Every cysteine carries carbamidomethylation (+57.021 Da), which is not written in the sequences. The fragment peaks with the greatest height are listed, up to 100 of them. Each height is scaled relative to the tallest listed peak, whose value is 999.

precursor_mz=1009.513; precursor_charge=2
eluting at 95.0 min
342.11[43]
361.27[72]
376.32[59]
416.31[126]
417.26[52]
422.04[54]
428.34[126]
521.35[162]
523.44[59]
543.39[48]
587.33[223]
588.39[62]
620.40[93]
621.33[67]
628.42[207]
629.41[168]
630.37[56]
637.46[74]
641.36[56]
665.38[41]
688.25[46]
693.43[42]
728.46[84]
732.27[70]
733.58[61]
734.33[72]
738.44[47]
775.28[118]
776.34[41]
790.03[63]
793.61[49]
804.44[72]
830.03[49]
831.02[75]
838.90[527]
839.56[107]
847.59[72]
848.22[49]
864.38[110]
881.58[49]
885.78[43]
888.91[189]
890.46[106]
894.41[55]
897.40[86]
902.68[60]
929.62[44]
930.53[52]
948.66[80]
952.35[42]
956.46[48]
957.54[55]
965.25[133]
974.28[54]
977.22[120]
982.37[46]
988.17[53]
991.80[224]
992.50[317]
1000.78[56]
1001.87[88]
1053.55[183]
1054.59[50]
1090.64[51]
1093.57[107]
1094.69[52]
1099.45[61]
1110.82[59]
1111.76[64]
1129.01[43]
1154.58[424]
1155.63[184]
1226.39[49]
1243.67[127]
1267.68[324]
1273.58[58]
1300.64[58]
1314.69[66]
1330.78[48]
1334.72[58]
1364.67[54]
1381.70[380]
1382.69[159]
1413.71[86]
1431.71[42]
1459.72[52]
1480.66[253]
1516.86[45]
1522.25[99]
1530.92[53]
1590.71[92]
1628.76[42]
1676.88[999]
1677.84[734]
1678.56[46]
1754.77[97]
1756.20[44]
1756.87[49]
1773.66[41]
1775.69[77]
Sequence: QNVPVVNITYDSTPEDVK
Confidence in the match: 99%
Modifications: none
Formula: C88H140N22O32
Theoretical neutral mass: 2017.0004 Da
Explained intensity: 56%
Bond coverage: 12 of 17
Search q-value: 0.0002
Residues whose order the peaks leave open: Q1-N2, P4-V5, P14-E15, D16-K18
Interpreted peaks: 342.11 [b3]; 361.27 [y3]; 521.35 [b5-NH3]; 587.33 [y5]; 588.39 [y5 iso1]; 620.40 [b6-NH3]; 637.46 [b6]; 688.25 [y6]; 733.58 [b7-H2O]; 734.33 [b7-NH3]; 775.28 [y7]; 776.34 [y7 iso1]; 838.90 [y15++]; 847.59 [b8-NH3]; 864.38 [b8]; 888.91 [y16++]; 890.46 [y8]; 1053.55 [y9]; 1054.59 [y9 iso1]; 1154.58 [y10]; 1155.63 [y10 iso1]; 1243.67 [b11]; 1267.68 [y11]; 1330.78 [b12]; 1364.67 [y12-NH3]; 1381.70 [y12]; 1382.69 [y12 iso1]; 1413.71 [b13-H2O]; 1431.71 [b13]; 1480.66 [y13]; 1676.88 [y15]; 1677.84 [y15 iso1]; 1754.77 [b16-H2O]

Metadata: organism=Canis lupus familiaris. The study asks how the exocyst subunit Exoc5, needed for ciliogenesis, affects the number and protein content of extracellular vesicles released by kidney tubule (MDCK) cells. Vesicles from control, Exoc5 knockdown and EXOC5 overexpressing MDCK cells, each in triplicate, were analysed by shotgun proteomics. Experimental condition: strain: MDCK; material: extracellular vesicles from conditioned medium; medium: MEM with 5% exosome-depleted FBS; extract: ultracentrifugation pellet, tryptic digest. Digestion was done with trypsin. Measurements were performed with LTQ Orbitrap Elite as the instrument. Fragment masses are of low resolution, good to about 0.5 m/z.